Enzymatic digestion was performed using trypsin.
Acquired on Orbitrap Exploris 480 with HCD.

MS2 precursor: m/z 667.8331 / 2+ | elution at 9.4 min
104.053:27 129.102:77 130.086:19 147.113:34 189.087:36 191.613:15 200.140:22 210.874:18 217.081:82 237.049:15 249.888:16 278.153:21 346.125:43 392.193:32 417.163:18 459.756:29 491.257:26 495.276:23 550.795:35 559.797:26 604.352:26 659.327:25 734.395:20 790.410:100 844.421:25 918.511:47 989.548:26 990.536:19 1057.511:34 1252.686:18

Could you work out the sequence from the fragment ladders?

The neutral mass is 1333.652 Da for the 2+ precursor at m/z 667.8331.

y series, reading in from the C-terminus, initial value water plus a proton (19.018):
y1 147.113: +128.095 = K
y2 278.153: +131.040 = M
y3 392.193: +114.040 = N
y4 491.257: +99.064 = V
y5 604.352: +113.095 = L/I
y7 790.410: +186.058 = a gap that may be A + D, or E + G (this step gives no order)
y8 918.511: +128.101 = K
y9 989.548: +71.037 = A
How far from the last y ion to MH+? 345.11 = unidentified residues

Beginning at a proton (1.007), read the b ions from the N-terminus:
b2 217.081: +216.074 = a gap that may be C + L/I, or D + T, or E + S (this step gives no order)
b3 346.125: +129.044 = E
b4 417.163: +71.038 = A
b 844.421: +427.258 = unidentified residues

What the steps support is [gap 216.074]EAK[gap 186.058]LVNMK; they leave the rest open. I and L are not distinguished.

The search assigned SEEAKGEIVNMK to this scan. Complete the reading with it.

Gap 216.074 -> SE (216.075)
Gap 186.058 -> GE (186.064)
Its calculated mass is 1333.655 Da, and the precursor gives 1333.652.

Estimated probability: 99%
Interpreted peaks: 790.410 is y7+, 217.081 is b2+, 129.102 is y1-H2O+, 918.511 is y8+, 346.125 is b3+, 189.087 is a2+, 550.795 is y10-H2O++, 147.113 is y1+, 1057.511 is b10+, 392.193 is y3+, 459.756 is y8++, 104.053 is imm M, 491.257 is y4+, 989.548 is y9+, 604.352 is y5+, 559.797 is y10++, 659.327 is p-NH3++, 844.421 is b8+, 495.276 is y9++, 200.140 is internal AK, 278.153 is y2+, 130.086 is y1-NH3+, 417.163 is b4+